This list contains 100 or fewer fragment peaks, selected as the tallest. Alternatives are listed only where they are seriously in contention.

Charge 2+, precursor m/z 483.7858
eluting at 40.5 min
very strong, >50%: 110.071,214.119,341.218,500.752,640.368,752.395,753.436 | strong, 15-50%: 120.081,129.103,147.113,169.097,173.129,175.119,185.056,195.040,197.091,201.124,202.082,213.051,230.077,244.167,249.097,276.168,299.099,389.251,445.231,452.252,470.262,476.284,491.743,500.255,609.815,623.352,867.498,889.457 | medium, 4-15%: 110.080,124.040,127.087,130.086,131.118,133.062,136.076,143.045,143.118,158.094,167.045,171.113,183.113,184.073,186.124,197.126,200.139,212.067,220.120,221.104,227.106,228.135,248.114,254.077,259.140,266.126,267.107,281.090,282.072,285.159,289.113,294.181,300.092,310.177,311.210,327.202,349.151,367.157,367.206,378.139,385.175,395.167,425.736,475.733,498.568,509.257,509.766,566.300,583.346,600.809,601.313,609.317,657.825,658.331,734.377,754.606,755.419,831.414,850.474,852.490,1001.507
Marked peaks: 147.113 y1, 244.167 y2, 341.218 y3, 470.262 y4, 583.346 y5, 640.368 y6, 867.498 y8, 214.119 b2, 327.202 b3, 129.103 y1-18, 130.086 y1-17, 452.252 y4-18, 850.474 y8-17, 425.736 y8-17(2+), 197.091 b2-17, 310.177 b3-17, 186.124 a2, 285.159 int. NLG
Proposed peptide: VNLGIEPPK (confidence 0.99)
Modified residues: none | Explained intensity: 26% | From protein: 26S proteasome regulatory subunit 7 (Psmc2, P46471) | Species: Mus musculus | Order not fixed by the main ion series: none

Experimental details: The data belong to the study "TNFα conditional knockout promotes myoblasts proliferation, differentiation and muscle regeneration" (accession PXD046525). The sample under study is from Mus musculus. Conditions of this sample: material: primary myoblasts; genotype: floxed control (Tnf flox); time: 2 days differentiation; extract: cytoplasmic protein fraction. Digestion: trypsin. Fragment spectra were generated by HCD and measured on Orbitrap Exploris 480.